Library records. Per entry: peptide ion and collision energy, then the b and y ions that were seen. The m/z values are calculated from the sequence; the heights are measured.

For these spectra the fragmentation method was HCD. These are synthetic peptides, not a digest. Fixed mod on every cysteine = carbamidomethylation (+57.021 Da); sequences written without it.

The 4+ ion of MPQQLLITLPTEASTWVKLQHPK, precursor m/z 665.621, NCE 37
811.438 / 100 y14++
244.166 / 99 y2+
711.386 / 87 b6+
712.388 / 62 y12++
598.302 / 61 b5+
750.462 / 42 y6+
762.912 / 40 y13++
541.295 / 30 y14+++
849.531 / 30 y7+
824.470 / 24 b7+
381.224 / 23 y3+
485.218 / 23 b4+
622.367 / 22 y5+
147.113 / 20 y1+
1035.610 / 20 y8+
1223.690 / 20 y10+
647.867 / 16 y11++
509.283 / 14 y4+
1136.657 / 14 y9+
612.348 / 11 y10++
925.518 / 11 b8+
1294.727 / 10 y11+
918.504 / 8 y16++
1423.769 / 8 y12+
357.159 / 6 b3+
518.309 / 6 y8++
191.116 / 5 y3++
843.479 / 4 y22+++

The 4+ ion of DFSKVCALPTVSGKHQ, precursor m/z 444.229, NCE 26
427.230 / 100 y8++
504.605 / 91 y14+++
556.284 / 50 y5+
655.352 / 19 y6+
263.103 / 16 b2+
853.453 / 16 y8+
147.076 / 13 y1+
469.252 / 13 y4+
648.840 / 12 y12++
808.366 / 12 b7+
284.135 / 10 y2+
599.306 / 10 y11++
756.400 / 10 y7+
278.646 / 8 y5++
378.704 / 7 y7++
483.772 / 7 y9++
285.156 / 6 y8+++
328.180 / 5 y6++
475.594 / 5 y13+++
921.450 / 5 b8+
553.628 / 4 y15+++
369.168 / 3 b6++
509.755 / 3 b9++
404.687 / 2 b7++
412.230 / 2 y3+
461.229 / 2 b8++
519.291 / 2 y10++
543.280 / 2 b15+++
560.279 / 2 b10++
737.329 / 2 b6+

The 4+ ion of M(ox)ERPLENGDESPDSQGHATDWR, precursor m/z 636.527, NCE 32
361.198 / 100 y2+
635.284 / 83 y11++
678.800 / 30 y12++
772.366 / 30 b6+
842.390 / 27 y7+
643.323 / 24 b5+
423.858 / 23 y11+++
529.244 / 20 y9++
433.186 / 18 b3+
648.310 / 17 y5+
829.346 / 14 y15++
1058.457 / 14 b9+
743.321 / 13 y13++
577.273 / 12 y4+
785.369 / 11 y6+
886.409 / 11 b7+
586.758 / 10 y10++
443.708 / 9 b7++
743.809 / 9 b13++
1057.481 / 9 y9+
175.119 / 8 y1+
472.219 / 8 b8++
476.225 / 8 y3+
530.239 / 7 b4+
943.430 / 7 b8+
800.835 / 4 y14++
970.449 / 4 y8+
1269.561 / 4 y11+
386.687 / 3 b6++
421.699 / 3 y7++
452.869 / 3 y12+++
594.253 / 3 b10++
756.341 / 3 y20+++
485.728 / 2 y8++

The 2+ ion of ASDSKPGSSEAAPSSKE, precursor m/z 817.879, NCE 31
818.389 / 100 y8+
1146.527 / 69 y12+
547.272 / 43 y5+
361.135 / 21 b4+
1088.485 / 20 b12+
681.331 / 12 y14++
489.230 / 10 b5+
276.155 / 8 y2+
618.309 / 8 y6+
637.815 / 6 y13++
363.187 / 5 y3+
573.767 / 5 y12++
689.346 / 5 y7+
1017.448 / 5 b11+
274.103 / 4 b3+
738.844 / 4 y15++
1359.602 / 4 b15+
744.352 / 3 b16++
782.360 / 3 y16++
1049.475 / 3 y11+
159.076 / 2 b2+
450.219 / 2 y4+
453.214 / 2 y9++
586.283 / 2 b6+
730.337 / 2 b8+
905.421 / 2 y9+
946.411 / 2 b10+
992.453 / 2 y10+
1272.570 / 2 b14+
1274.622 / 2 y13+

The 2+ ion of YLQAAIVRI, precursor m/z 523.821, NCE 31
770.488 / 100 y7+
642.430 / 76 y6+
571.393 / 40 y5+
387.271 / 21 y3+
277.155 / 19 b2+
500.355 / 17 y4+
405.213 / 11 b3+
883.572 / 10 y8+
288.203 / 8 y2+
476.250 / 3 b4+
385.748 / 2 y7++
547.287 / 2 b5+
132.102 / 1 y1+
286.200 / 1 y5++

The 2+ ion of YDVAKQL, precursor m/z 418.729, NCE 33
279.098 / 100 b2+
388.255 / 66 y3+
260.160 / 46 y2+
459.293 / 45 y4+
558.361 / 25 y5+
673.388 / 24 y6+
132.102 / 21 y1+
378.166 / 15 b3+
705.357 / 7 b6+
449.203 / 6 b4+
279.684 / 2 y5++
577.298 / 2 b5+

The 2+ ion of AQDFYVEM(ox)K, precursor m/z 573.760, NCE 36
200.103 / 100 b2+
294.148 / 93 y2+
315.130 / 62 b3+
522.259 / 49 y4+
423.191 / 43 y3+
685.323 / 31 y5+
947.418 / 21 y7+
147.113 / 19 y1+
832.391 / 14 y6+
462.198 / 3 b4+
343.165 / 1 y5++